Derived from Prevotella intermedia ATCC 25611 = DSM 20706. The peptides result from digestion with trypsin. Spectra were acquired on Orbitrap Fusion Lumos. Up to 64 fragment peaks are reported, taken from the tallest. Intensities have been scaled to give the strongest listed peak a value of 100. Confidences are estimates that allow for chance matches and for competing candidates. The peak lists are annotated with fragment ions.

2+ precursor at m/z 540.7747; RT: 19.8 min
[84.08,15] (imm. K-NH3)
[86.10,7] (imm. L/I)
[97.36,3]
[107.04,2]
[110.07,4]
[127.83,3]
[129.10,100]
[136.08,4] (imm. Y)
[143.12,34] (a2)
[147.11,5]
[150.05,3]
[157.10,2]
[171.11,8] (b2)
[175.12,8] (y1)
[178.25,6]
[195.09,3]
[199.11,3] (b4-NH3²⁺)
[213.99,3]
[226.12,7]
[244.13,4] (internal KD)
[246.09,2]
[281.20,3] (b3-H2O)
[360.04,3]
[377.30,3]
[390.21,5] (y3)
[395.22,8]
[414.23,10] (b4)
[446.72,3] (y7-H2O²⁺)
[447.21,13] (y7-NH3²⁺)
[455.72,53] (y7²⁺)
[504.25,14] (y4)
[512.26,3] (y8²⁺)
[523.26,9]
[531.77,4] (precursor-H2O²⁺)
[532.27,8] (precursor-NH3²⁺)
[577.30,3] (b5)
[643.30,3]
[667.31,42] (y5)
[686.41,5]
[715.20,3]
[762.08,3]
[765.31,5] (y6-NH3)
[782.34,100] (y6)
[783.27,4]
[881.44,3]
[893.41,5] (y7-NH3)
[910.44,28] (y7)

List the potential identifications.
GLKDYNTNR
Confidence: 99%
Other candidates: none in contention

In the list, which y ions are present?
y1, y3, y4, y5, y6, y7 and y8.

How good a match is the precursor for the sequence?
The mass error is -1.0 ppm, as the calculated m/z is 540.7753.

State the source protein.
Porin (CTI16_01065, A0AAJ3V9F5), residues 378 to 386; number of other genes with the same peptide: 12.